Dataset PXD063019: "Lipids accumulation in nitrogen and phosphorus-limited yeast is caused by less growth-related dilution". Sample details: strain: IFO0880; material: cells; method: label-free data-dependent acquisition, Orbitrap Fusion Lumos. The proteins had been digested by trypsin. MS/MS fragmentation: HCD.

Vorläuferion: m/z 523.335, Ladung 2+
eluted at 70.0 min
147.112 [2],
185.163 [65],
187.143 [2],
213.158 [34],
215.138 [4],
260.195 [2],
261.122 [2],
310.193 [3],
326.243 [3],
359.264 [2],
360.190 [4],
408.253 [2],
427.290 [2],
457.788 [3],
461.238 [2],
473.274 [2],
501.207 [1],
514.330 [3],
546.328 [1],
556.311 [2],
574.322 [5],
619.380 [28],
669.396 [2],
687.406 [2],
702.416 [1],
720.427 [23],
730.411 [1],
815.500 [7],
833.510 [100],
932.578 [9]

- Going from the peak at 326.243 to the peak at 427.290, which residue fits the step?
  With a residue mass of 101.048, threonine (T) matches the gap of 101.047.

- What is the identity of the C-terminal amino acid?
  That is lysine (K).

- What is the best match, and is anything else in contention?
  LVLTPYVLK (99%)

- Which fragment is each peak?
  147.112 [y1] | 260.195 [y2] | 359.264 [y3] | 619.380 [y5] | 310.193 [y5^2] | 720.427 [y6] | 833.510 [y7] | 932.578 [y8] | 213.158 [b2] | 326.243 [b3] | 427.290 [b4] | 687.406 [b6] | 702.416 [y6-H2O] | 815.500 [y7-H2O] | 408.253 [y7-H2O^2] | 457.788 [y8-H2O^2] | 669.396 [b6-H2O] | 185.163 [a2] | 514.330 [prec-H2O^2] | 187.143 [internal LT-CO] | 215.138 [internal LT] | 261.122 [internal PY] | 360.190 [internal PYV] | 461.238 [internal TPYV] | 473.274 [internal PYVL]

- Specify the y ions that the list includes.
  y1, y2, y3, y5, y6, y7 and y8.

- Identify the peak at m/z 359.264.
  m/z 359.264 is due to y3, that is, the last 3 residues (VLK), charge 1+.

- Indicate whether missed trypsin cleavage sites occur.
  None were missed.

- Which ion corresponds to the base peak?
  The identity of the m/z 833.510 peak is y7: the last 7 residues (LTPYVLK), charge 1+.